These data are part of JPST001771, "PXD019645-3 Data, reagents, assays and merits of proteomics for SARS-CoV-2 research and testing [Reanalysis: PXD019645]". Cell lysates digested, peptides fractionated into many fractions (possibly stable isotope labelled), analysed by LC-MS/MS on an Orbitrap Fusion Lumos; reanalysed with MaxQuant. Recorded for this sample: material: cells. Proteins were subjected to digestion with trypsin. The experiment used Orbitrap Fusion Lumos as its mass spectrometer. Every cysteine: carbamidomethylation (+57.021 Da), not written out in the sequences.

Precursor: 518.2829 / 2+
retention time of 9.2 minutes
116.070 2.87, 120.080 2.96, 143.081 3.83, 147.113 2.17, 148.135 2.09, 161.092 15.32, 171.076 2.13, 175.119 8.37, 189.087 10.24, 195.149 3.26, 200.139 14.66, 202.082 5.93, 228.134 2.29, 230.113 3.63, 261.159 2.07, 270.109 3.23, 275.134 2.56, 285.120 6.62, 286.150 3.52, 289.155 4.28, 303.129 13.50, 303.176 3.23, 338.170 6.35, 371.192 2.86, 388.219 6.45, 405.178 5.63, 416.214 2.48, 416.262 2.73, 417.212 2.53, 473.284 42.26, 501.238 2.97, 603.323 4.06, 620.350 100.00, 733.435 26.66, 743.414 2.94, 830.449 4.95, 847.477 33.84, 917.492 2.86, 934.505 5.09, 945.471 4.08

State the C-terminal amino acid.
It is arginine (R).

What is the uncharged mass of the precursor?
1034.551 Da; that is (m/z − 1.00728) times 2.

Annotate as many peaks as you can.
Imm-F: 120.080
a2: 161.092
b2-H2O: 171.076
y1: 175.119
b2: 189.087
NI-CO internal: 200.139
SN internal: 202.082
NI internal: 228.134
IF internal: 261.159
a3: 275.134
b3-H2O: 285.120
y2-NH3: 286.150
b3: 303.129
y2: 303.176
a4: 388.219
b4: 416.214
y3: 416.262
y4: 473.284
y5-NH3: 603.323
y5: 620.350
y6: 733.435
y7-NH3: 830.449
y7: 847.477
y8: 934.505

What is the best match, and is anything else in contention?
TSNIFGLQR
Confidence: 0.99
Competing matches: none in contention

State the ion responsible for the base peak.
Ion: y5. m/z: 620.350. Corresponds to the last 5 residues (FGLQR), charge 1+.

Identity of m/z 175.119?
Peak m/z 175.119 -> y1: the last residue (R), charge 1+.